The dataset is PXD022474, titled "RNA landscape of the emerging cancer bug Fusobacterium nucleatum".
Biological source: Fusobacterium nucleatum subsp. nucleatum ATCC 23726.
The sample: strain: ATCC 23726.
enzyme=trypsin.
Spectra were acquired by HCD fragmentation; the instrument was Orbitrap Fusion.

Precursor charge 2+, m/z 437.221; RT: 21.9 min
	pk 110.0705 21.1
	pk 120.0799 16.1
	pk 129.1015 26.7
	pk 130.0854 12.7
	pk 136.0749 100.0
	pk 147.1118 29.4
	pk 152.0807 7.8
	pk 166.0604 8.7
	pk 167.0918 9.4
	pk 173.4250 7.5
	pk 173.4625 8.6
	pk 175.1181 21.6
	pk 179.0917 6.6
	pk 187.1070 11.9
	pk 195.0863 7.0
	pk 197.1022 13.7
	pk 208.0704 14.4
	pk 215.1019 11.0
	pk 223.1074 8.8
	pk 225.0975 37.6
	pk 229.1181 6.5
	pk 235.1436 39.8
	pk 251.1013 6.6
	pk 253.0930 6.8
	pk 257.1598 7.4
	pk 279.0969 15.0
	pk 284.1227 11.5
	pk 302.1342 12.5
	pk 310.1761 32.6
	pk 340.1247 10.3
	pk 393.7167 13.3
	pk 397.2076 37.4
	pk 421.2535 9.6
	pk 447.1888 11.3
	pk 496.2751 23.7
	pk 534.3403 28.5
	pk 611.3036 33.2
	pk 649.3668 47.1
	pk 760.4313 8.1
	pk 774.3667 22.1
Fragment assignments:
  129.10 y1-H2O
  130.09 y1-NH3
  136.07 Y immonium
  147.11 y1
  187.11 internal VS
  215.10 internal DV
  223.11 internal SY-CO
  235.14 a2
  251.10 internal SY
  279.10 internal YD
  284.12 internal DVS-H2O
  302.13 internal DVS
  310.18 y2
  397.21 y3
  496.28 y4
  611.30 y5
  774.37 y6
Shortlist: {"VYDVSYK": "99%"}
Mods: none
Molecular formula: C41H60N8O13
Matched intensity: 57%
Cleavages seen: 6 of 6
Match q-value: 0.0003
Source protein: Uncharacterized protein (HMPREF0397_1661, D5REM6)
Protein's organism: Fusobacterium nucleatum
Precursor neutral mass: 872.427 Da
Order taken from the database: none
Probably co-isolated: SHDIFVR (2+, m/z 437.23): y1 175.12, b2 225.10, b3 340.12, y3 421.25, y4 534.34, y5 649.37